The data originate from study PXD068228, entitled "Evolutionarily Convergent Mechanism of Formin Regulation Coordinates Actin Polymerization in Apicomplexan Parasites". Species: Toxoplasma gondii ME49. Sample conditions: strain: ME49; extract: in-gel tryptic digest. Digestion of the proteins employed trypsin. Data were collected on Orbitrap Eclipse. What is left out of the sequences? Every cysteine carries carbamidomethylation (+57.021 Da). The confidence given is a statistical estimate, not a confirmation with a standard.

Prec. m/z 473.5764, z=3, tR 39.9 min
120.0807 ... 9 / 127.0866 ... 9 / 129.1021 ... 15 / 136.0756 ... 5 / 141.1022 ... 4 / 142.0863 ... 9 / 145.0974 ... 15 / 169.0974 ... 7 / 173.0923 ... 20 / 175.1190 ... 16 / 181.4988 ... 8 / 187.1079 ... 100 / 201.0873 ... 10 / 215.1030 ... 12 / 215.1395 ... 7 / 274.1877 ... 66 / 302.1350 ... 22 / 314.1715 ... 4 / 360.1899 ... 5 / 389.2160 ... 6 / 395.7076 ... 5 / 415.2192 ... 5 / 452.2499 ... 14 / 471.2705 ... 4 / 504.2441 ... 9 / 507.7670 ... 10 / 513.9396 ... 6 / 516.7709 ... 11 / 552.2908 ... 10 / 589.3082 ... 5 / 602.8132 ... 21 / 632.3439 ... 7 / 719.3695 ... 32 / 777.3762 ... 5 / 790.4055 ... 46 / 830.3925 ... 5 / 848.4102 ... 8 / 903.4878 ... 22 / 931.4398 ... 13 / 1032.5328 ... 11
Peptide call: DVTAELASKDDVR (confidence 99%)
Calculated monoisotopic mass: 1417.7049 Da; Mass error: +1.7 ppm; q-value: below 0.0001; Observed mass: 1417.707 Da
Marked peaks: 145.0974 internal TA-CO; 173.0923 internal TA; 175.1190 y1; 187.1079 a2; 201.0873 internal AE; 215.1030 b2; 274.1877 y2; 302.1350 internal TAE; 314.1715 internal AEL; 360.1899 y6^2; 389.2160 y3; 395.7076 y7^2; 415.2192 internal TAEL; 452.2499 y8^2; 504.2441 y4; 507.7670 y9-H2O^2; 516.7709 y9^2; 552.2908 y10^2; 602.8132 y11^2; 632.3439 y5; 719.3695 y6; 790.4055 y7; 903.4878 y8; 1032.5328 y9